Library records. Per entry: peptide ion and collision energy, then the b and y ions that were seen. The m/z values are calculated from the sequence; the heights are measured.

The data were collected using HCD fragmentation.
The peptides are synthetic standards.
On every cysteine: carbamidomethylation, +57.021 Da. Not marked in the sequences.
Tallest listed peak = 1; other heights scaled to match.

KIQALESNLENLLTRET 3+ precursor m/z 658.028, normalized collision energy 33
619.34 <1.000> <y5>
506.26 <0.680> <y4>
846.47 <0.680> <y7>
884.48 <0.510> <b8>
732.43 <0.260> <y6>
975.51 <0.250> <y8>
554.37 <0.220> <b5>
683.41 <0.200> <b6>
997.57 <0.160> <b9>
405.21 <0.150> <y3>
441.28 <0.110> <b4>
499.29 <0.110> <b9++>
370.24 <0.100> <b3>
770.44 <0.100> <b7>
677.37 <0.090> <b12++>
1126.61 <0.090> <b10>
1240.65 <0.080> <b11>
120.07 <0.060> <y1>
242.19 <0.040> <b2>
620.83 <0.040> <b11++>
862.49 <0.040> <b15++>
342.21 <0.030> <b6++>
563.81 <0.030> <b10++>
442.75 <0.020> <b8++>
927.01 <0.020> <b16++>
1088.59 <0.020> <y9>
249.11 <0.010> <y2>
366.72 <0.010> <y6++>

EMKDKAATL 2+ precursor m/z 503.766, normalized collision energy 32
233.15 <1.000> <y2>
746.44 <0.720> <y7>
132.10 <0.470> <y1>
618.35 <0.410> <y6>
438.22 <0.300> <b8++>
373.72 <0.260> <y7++>
439.24 <0.260> <y8++>
503.32 <0.160> <y5>
774.38 <0.140> <b7>
875.43 <0.100> <b8>
703.34 <0.080> <b6>
261.09 <0.060> <b2>
632.31 <0.050> <b5>
304.19 <0.040> <y3>
387.69 <0.030> <b7++>
877.48 <0.030> <y8>

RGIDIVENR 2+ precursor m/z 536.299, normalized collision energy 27
289.16 <1.000> <y2>
783.44 <0.980> <b7>
442.24 <0.820> <b4>
630.36 <0.820> <y5>
915.49 <0.270> <y8>
654.39 <0.220> <b6>
897.48 <0.220> <b8>
175.12 <0.160> <y1>
555.32 <0.110> <b5>
517.27 <0.050> <y4>
745.38 <0.040> <y6>
418.20 <0.020> <y3>

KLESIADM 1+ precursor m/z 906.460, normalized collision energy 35
371.23 <1.000> <b3>
571.34 <0.839> <b5>
757.41 <0.709> <b7>
458.26 <0.661> <b4>
642.38 <0.500> <b6>
242.19 <0.435> <b2>
265.09 <0.242> <y2>
336.12 <0.194> <y3>
150.06 <0.177> <y1>
449.21 <0.081> <y4>
665.28 <0.081> <y6>

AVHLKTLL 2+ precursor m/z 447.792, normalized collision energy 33
362.74 <1.000> <y6++>
308.17 <0.620> <b3>
132.10 <0.340> <y1>
474.33 <0.310> <y4>
587.41 <0.300> <y5>
724.47 <0.260> <y6>
421.26 <0.200> <b4>
171.11 <0.150> <b2>
549.35 <0.140> <b5>
650.40 <0.140> <b6>
245.19 <0.130> <y2>
412.27 <0.080> <y7++>
346.23 <0.070> <y3>
325.70 <0.060> <b6++>
382.24 <0.060> <b7++>

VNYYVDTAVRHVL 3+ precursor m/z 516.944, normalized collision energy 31
910.51 <1.000> <y8>
214.12 <0.964> <b2>
505.29 <0.916> <y9++>
668.36 <0.819> <y11++>
586.82 <0.771> <y10++>
1009.58 <0.723> <y9>
132.10 <0.470> <y1>
725.38 <0.446> <y12++>
795.48 <0.434> <y7>
398.25 <0.277> <y7++>
455.76 <0.277> <y8++>
623.40 <0.277> <y5>
694.44 <0.277> <y6>
524.33 <0.253> <y4>
231.17 <0.205> <y2>
1172.64 <0.205> <y10>
659.83 <0.181> <b11++>
377.18 <0.133> <b3>
368.23 <0.120> <y3>